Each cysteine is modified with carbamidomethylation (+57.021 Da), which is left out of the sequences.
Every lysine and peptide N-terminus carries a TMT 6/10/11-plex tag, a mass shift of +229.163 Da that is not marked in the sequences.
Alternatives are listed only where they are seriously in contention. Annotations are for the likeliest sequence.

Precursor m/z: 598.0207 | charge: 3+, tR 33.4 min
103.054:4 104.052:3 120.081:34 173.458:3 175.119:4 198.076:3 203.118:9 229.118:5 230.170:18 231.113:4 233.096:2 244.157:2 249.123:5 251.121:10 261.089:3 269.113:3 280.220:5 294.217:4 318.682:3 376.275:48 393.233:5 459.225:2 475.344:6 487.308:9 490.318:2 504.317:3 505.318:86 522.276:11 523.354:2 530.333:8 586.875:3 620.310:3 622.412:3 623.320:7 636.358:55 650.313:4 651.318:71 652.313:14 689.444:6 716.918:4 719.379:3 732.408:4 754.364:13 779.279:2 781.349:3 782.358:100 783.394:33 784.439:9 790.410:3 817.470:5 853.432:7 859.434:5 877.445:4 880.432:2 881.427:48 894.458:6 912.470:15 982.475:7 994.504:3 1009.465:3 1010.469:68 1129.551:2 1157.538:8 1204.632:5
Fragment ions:
cleaved tag 230.170
y1 376.275
y2 475.344
y9^2+ 586.875
b4 620.310
y4 689.444
b5 719.379
b6 790.410
b7-18 859.434
b7 877.445
Proposed sequence: STDSVASLLDVVK (confidence 0.90)
PTMs: only the fixed ones | Matched intensity: 12% | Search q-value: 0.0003
Looks chimeric with: YEEMVEFMEK, charge 3, m/z 598.30; its peaks: y2 505.318, b2 522.276, y3 636.358, b3 651.318, b4 782.358, b5 881.427, y5 912.470, b6 1010.469, b7 1157.538

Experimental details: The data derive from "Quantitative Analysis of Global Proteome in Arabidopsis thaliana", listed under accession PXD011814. The specimen is from Arabidopsis thaliana. The sample: material: seedling. For digestion, trypsin was used. Note that the data were acquired on Q Exactive with HCD fragmentation.